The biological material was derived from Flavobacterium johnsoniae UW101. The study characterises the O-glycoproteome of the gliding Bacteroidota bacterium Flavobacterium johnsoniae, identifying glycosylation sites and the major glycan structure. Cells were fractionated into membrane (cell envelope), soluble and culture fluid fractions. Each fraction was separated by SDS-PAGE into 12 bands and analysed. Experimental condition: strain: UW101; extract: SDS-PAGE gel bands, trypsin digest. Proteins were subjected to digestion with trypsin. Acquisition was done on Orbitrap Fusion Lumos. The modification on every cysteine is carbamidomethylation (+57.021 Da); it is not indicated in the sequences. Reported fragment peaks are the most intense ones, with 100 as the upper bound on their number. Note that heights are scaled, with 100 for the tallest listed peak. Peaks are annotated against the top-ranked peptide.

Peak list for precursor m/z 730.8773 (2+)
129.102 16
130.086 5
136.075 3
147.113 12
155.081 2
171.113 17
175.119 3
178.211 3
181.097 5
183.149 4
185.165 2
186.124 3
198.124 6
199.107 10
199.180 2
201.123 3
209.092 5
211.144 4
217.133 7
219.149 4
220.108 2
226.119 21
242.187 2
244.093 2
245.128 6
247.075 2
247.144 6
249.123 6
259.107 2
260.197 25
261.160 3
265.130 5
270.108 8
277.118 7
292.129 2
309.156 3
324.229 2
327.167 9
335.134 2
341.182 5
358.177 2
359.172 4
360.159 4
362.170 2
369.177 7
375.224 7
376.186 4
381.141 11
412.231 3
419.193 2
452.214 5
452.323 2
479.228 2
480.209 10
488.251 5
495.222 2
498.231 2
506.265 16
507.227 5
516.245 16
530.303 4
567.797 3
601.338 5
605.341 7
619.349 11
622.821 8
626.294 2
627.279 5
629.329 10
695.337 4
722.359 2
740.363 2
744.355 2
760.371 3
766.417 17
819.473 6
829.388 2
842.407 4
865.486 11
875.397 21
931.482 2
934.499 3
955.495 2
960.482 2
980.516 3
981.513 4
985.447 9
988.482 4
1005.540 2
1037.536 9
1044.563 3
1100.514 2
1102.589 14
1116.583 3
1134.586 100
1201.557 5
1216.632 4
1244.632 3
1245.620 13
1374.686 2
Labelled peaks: 147.11: y1 +K, 260.20: y2 +L, 375.22: y3 +D, 506.27: y4 +M, 619.35: y5 +I, 766.42: y6 +F, 865.49: y7 +V, 980.52: y8 +D, 1037.54: y9 +G, 1134.59: y10 +P, 567.80: y10 2+, 199.11: b2 +TP, 327.17: b3 +Q, 695.34: b7, 842.41: b8 +F, 955.50: b9 +I, 1201.56: b11 +MD, 129.10: y1-H2O, 130.09: y1-NH3, 242.19: y2-H2O, 488.25: y4-H2O, 601.34: y5-H2O, 1116.58: y10-H2O, 1244.63: y11-H2O, 1245.62: y11-NH3, 622.82: y11-H2O 2+, 181.10: b2-H2O, 309.16: b3-H2O, 171.11: a2, 722.36: p-NH3 2+, 155.08: int PG, 198.12: int PQ-CO, 219.15: int VF-CO, 226.12: int PQ, 247.08: int MD, 247.14: int VF, 261.16: int FI, 270.11: int PGD, 360.16: int IMD, 362.17: int DVF, 369.18: int PGDV, 419.19: int GDVF, 495.22: int PQPGD, 507.23: int FIMD, 516.25: int PGDVF, 629.33: int PGDVFI, 981.51: y8 M+1
Peptide call: TPQPGDVFIMDLK 0.99
PTMs: none; Calculated mass: 1459.7381 Da; Precursor error: +1.3 ppm; Intensity explained: 66%; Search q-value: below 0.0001; Protein: CHAP domain containing protein (Fjoh_2070, A5FI76); Protein positions: 87-99; Precursor neutral mass: 1459.740 Da; Order not fixed by the main ion series: T1-P2